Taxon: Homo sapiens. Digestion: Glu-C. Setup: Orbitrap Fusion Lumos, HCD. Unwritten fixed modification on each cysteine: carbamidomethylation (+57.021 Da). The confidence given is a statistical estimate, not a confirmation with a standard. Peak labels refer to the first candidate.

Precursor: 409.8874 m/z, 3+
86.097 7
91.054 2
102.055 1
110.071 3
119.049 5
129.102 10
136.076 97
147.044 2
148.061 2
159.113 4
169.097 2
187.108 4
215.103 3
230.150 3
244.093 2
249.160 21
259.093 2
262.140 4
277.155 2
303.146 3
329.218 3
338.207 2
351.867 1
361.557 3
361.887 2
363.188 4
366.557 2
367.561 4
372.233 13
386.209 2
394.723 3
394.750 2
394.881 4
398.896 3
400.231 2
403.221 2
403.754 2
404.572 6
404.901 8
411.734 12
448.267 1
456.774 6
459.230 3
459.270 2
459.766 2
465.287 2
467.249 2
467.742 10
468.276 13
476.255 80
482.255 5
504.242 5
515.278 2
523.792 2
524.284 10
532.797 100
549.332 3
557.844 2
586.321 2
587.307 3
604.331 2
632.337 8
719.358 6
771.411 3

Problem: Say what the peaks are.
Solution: 148.061 (y1 +E), 504.242 (y4 +ARE), 632.337 (y5 +K), 394.723 (y6²⁺ +R), 476.255 (y7²⁺ +Y), 532.797 (y8²⁺ +L), 277.155 (b2 +YL), 259.093 (y2-H2O), 771.411 (y6-NH3), 386.209 (y6-NH3²⁺), 467.249 (y7-H2O²⁺), 467.742 (y7-NH3²⁺), 523.792 (y8-H2O²⁺), 524.284 (y8-NH3²⁺), 249.160 (a2), 448.267 (internal-YRK), 86.097 (imm(L/I)), 102.055 (imm(E)), 136.076 (imm(Y))

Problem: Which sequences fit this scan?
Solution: YLYRKAREE (99%)

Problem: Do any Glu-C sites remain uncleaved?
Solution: 1, located after E8.

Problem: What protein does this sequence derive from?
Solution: U3 small nucleolar ribonucleoprotein protein IMP4 (IMP4, Q96G21), residues 12 to 20.

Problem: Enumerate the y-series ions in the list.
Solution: y1, y4, y5, y6, y7 and y8.

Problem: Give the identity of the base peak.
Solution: Identity of m/z 532.797: y8²⁺ - the last 8 residues (LYRKAREE), charge 2+.